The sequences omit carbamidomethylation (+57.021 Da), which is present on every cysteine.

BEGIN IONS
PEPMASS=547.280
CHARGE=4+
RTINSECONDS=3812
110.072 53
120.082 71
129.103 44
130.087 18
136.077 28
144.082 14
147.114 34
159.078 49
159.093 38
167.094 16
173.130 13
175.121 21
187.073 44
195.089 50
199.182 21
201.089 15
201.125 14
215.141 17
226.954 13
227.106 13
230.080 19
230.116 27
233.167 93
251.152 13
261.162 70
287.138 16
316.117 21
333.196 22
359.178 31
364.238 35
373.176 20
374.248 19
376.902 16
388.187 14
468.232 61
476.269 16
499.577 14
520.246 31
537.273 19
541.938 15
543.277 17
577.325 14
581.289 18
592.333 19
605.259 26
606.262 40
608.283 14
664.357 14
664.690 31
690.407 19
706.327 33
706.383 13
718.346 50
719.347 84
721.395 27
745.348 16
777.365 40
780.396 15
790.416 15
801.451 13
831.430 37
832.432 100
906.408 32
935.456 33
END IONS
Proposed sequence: GHLENGHPELFHQLMLWK
Match confidence: 0.90
Modified residues: none | Chemical formula: C101H148N28O25S | Calculated mass: 2185.0891 Da | Intensity explained: 28% | Backbone bonds with an ion: 7 of 17 | Observed mass: 2185.091 Da | Order not fixed by the main ion series: G1-H2, L3-G6, P8-Q13, M15-L16
Fragment annotation: 147.114 [y1], 333.196 [y2], 577.325 [y4], 690.407 [y5], 721.395 [y11 2+], 664.690 [y16 3+], 195.089 [b2], 608.283 [b6], 745.348 [b7], 373.176 [b7 2+], 499.577 [b13 3+], 537.273 [b14 3+], 129.103 [y1-H2O], 130.087 [y1-NH3], 664.357 [y10-NH3 2+], 167.094 [a2], 110.072 [immonium H], 120.082 [immonium F], 159.093 [immonium W]
Likely co-fragmented peptide: FLIIDEADR [z=2] - 175.121 [y1], 261.162 [b2], 374.248 [b3], 605.259 [y5], 718.346 [y6], 831.430 [y7]

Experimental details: Organism: Homo sapiens. The sample: strain: HEK293T; material: cells. Digestion of the proteins employed trypsin. Spectrometer: Orbitrap Fusion Lumos.